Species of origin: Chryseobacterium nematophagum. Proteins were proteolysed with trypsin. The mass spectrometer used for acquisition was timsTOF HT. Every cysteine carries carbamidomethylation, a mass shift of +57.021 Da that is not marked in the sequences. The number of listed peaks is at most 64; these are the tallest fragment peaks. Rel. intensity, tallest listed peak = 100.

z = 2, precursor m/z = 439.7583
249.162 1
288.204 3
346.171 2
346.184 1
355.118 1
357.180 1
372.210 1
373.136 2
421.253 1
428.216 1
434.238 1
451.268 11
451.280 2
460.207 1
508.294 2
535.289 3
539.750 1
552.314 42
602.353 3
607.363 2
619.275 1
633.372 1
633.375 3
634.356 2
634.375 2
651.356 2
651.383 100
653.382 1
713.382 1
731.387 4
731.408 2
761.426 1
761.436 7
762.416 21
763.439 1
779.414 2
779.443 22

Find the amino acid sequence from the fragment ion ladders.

Charge 2+ and m/z 439.7583 put the neutral mass of the precursor at 877.502 Da.

The y ladder begins at 19.018 (water plus a proton) and is read from the C-terminus:
y2 288.204: +269.186 = possibly L/I + R
y3 451.268: +163.064 = Y
y4 552.314: +101.046 = T
y5 651.383: +99.069 = V
y6 779.443: +128.060 = Q
Subtracting the last y ion from MH+: 99.07 = V

Result: VQVTY(269.186 Da), incomplete where a mass is shown.

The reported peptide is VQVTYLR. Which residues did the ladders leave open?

LR weighs 269.185, for the gap of 269.186.
Peptide mass: 877.502 Da (calculated).

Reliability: 99%
Annotated peaks: y2 288.204, y3-NH3 434.238, y3 451.268, y4-NH3 535.289, y4 552.314, y5-H2O 633.372, y5-NH3 634.356, y5 651.383, y6-H2O 761.426, y6-NH3 762.416, y6 779.443